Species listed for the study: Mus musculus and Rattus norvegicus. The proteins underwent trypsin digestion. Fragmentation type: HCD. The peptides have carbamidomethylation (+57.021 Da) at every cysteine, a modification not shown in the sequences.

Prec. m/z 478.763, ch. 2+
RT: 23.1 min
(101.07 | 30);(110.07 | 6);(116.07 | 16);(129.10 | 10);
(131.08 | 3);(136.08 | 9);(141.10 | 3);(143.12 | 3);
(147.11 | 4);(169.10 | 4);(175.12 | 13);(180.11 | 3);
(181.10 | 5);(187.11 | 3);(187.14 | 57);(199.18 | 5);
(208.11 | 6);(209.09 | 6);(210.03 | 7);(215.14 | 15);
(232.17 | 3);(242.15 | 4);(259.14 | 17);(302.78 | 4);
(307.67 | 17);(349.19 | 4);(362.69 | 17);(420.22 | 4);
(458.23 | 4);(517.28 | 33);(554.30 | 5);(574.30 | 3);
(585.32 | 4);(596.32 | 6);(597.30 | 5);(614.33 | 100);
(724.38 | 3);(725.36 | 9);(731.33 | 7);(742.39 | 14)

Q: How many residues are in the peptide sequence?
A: 9 amino acid residues.

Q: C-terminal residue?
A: R, that is, arginine.

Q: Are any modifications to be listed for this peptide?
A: No modifications to list.

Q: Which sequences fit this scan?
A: TLQPPASSR, secure

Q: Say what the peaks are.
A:
175.12 y_1
349.19 y_3
420.22 y_4
517.28 y_5
259.14 y_5 2+
614.33 y_6
307.67 y_6 2+
742.39 y_7
215.14 b_2
596.32 y_6-H2O
597.30 y_6-NH3
724.38 y_7-H2O
725.36 y_7-NH3
362.69 y_7-H2O 2+
187.14 a_2
141.10 PA-CO internal
169.10 PA internal
242.15 LQ internal
101.07 immonium Q

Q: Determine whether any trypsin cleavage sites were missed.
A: The peptide contains none.

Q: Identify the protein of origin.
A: Neurosecretory protein VGF (Vgf, Q0VGU4, Mus musculus), residues 556 to 564 (shared; other genes: 1).

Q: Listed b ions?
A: b2.